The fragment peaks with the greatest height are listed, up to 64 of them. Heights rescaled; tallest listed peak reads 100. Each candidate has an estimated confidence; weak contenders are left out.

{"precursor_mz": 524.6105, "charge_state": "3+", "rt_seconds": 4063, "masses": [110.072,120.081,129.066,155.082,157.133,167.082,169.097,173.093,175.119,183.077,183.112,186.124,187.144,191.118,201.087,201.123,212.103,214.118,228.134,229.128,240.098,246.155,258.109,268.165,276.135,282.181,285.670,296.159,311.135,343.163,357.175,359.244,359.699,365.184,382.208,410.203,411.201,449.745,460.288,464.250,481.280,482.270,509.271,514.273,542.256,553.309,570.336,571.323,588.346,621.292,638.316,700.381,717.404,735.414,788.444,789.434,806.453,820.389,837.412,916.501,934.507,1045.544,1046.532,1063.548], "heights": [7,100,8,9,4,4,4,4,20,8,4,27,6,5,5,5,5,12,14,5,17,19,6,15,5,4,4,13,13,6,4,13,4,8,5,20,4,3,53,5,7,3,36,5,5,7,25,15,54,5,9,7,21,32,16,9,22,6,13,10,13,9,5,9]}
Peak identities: 175.12 [y1 +R], 246.16 [y2 +A], 359.24 [y3 +I], 460.29 [y4 +T], 588.35 [y5 +Q], 735.41 [y6 +F], 806.45 [y7 +A], 934.51 [y8 +Q], 1063.55 [y9 +E], 183.08 [b2 +[Glu->pyro-Glu]-EA], 296.16 [b3 +I], 410.20 [b4 +N], 509.27 [b5 +V], 638.32 [b6 +E], 837.41 [b8 +QA], 229.13 [y2-NH3], 570.34 [y5-H2O], 571.32 [y5-NH3], 285.67 [y5-H2O++], 717.40 [y6-H2O], 359.70 [y6-NH3++], 788.44 [y7-H2O], 789.43 [y7-NH3], 916.50 [y8-H2O], 1045.54 [y9-H2O], 1046.53 [y9-NH3], 621.29 [b6-NH3], 820.39 [b8-NH3], 155.08 [a2], 268.17 [a3], 382.21 [a4], 481.28 [a5], 186.12 [int(NV-CO)], 214.12 [int(NV)], 228.13 [int(IN)], 240.10 [int(EQ-H2O)], 258.11 [int(EQ)], 276.14 [int(FQ)], 343.16 [int(NVE)], 357.18 [int(VEQ)], 120.08 [imm. F]
Call: [Glu->pyro-Glu]-EAINVEQAFQTIAR
Chance of being right: 0.75
Neutral mass: 1570.810 Da

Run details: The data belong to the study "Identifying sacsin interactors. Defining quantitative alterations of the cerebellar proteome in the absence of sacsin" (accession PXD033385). The study covers Homo sapiens and Mus musculus. Protease used: trypsin. For these spectra the fragmentation method was HCD.